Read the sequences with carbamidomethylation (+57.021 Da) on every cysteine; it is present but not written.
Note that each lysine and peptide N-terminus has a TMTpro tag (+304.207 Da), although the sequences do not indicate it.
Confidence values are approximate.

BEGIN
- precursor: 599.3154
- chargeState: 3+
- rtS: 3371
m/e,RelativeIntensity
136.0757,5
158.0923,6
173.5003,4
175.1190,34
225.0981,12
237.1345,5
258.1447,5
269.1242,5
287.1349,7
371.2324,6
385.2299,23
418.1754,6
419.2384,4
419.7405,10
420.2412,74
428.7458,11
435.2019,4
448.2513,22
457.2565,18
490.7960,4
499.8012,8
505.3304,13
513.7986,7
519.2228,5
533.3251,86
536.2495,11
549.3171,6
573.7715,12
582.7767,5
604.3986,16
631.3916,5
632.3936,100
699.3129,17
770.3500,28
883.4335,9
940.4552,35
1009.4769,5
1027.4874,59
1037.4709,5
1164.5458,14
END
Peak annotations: 175.1190 y(1) +R, 435.2019 y(3) +ME, 536.2495 y(4) +T, 699.3129 y(5) +Y, 770.3500 y(6) +A, 883.4335 y(7) +L, 940.4552 y(8) +G, 1027.4874 y(9) +S, 1164.5458 y(10) +H, 582.7767 y(10)^2+, 420.2412 b(1) +D, 533.3251 b(2) +I, 632.3936 b(3) +V, 385.2299 b(4)^2+ +H, 428.7458 b(5)^2+ +S, 457.2565 b(6)^2+ +G, 513.7986 b(7)^2+ +L, 549.3171 b(8)^2+ +A, 158.0923 y(1)-NH3, 287.1349 y(2)-NH3, 418.1754 y(3)-NH3, 519.2228 y(4)-NH3, 1009.4769 y(9)-H2O, 573.7715 y(10)-H2O^2+, 419.7405 b(5)-H2O^2+, 448.2513 b(6)-H2O^2+, 505.3304 a(2), 604.3986 a(3), 225.0981 internal HS, 237.1345 internal VH, 258.1447 internal SGL, 136.0757 Y immonium
Peptide candidates:
- DIVHSGLAYTMER [99%]
Chemical formula: C72[13C]7H127N19[15N]2O24S | Calculated monoisotopic mass: 1794.9259 Da | Precursor error: -0.9 ppm | Matched intensity: 94% | Bonds covered: 11 of 12 | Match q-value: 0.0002 | Neutral mass: 1794.924 Da

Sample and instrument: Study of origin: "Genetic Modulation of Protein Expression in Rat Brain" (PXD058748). Organism(s): Rattus norvegicus. Experimental condition: material: whole brain. The protease here was trypsin. Run on Orbitrap Fusion, fragmented with HCD.